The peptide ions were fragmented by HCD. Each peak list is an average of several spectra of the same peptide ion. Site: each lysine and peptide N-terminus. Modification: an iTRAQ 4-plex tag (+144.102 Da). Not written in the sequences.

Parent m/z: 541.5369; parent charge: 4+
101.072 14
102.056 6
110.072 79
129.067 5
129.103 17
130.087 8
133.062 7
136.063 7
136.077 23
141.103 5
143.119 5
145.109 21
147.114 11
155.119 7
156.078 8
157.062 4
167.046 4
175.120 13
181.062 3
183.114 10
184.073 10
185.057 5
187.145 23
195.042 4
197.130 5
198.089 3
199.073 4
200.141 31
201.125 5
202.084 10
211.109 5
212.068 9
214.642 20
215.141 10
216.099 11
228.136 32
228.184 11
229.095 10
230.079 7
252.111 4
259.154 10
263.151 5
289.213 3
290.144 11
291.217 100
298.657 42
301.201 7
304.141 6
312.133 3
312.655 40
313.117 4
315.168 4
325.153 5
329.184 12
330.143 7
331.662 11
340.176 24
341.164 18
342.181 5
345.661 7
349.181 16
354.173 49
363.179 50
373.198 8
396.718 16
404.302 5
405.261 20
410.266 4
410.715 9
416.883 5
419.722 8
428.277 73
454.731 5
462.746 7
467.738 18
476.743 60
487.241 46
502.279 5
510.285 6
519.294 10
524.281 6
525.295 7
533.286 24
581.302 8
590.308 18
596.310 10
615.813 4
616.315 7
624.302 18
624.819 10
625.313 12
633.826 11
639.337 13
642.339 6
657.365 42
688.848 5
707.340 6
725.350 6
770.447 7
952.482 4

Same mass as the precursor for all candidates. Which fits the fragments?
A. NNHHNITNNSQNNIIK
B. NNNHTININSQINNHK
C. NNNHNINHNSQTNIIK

B

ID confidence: confident
Annotation:
291.217  y1 +K
428.277  y2 +H
214.642  y2^2
259.154  b1 +N
373.198  b2 +N
487.241  b3 +N
624.302  b4 +H
312.655  b4^2
725.350  b5 +T
363.179  b5^2
419.722  b6^2 +I
952.482  b7 +N
476.743  b7^2
533.286  b8^2 +I
590.308  b9^2 +N
633.826  b10^2 +S
410.266  y2-18
525.295  y3-17
263.151  y3-17^2
639.337  y4-17
304.141  b4-17^2
707.340  b5-18
354.173  b5-18^2
410.715  b6-18^2
467.738  b7-18^2
524.281  b8-18^2
581.302  b9-18^2
624.819  b10-18^2
625.313  b10-17^2
688.848  b11-18^2
596.310  a4
184.073  internal NS-18
187.145  internal TI-28
197.130  internal TI-18
198.089  internal SQ-18
200.141  internal IN-28
202.084  internal NS
215.141  internal TI
216.099  internal SQ
228.136  internal IN
229.095  internal NN
252.111  internal NH
312.133  internal NSQ-18
315.168  internal INS
329.184  internal TIN
330.143  internal NSQ
342.181  internal NIN
101.072  Q immonium
110.072  H immonium
145.109  whole tag